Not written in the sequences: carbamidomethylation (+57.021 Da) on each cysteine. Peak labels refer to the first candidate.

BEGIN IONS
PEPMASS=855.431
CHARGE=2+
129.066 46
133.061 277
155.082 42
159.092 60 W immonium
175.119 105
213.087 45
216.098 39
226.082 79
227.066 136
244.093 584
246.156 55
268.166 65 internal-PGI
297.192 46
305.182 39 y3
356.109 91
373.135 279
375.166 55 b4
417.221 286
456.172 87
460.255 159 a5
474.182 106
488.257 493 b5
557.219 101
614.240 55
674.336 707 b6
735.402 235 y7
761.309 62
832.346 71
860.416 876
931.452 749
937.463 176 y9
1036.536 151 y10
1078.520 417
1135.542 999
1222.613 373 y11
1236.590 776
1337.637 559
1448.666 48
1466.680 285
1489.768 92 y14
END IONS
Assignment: YGPGIWVSDPYGLTGK (prob. 0.99)
Modifications: none; Elemental formula: C81H116N18O23; Calculated mass: 1708.8461 Da; Intensity explained: 26%; Cleavages seen: 7 of 15; Measured neutral mass: 1708.847 Da; Order not fixed by the main ion series: Y1-G2, P3-G4, S8-D9, P10-L13, T14-K16

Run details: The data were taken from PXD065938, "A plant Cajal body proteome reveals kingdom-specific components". Organism: Nicotiana benthamiana. Sample details: material: leaf nuclear fractions and isolated Cajal bodies; extract: fluorescence-activated sorted nuclei and particles, crosslink reversed; method: label-free, Orbitrap Exploris 480, top20 HCD; pooled peak list. Digestion: trypsin. Processing: isotope clusters collapsed and converted to charge 1; other peaks left as measured.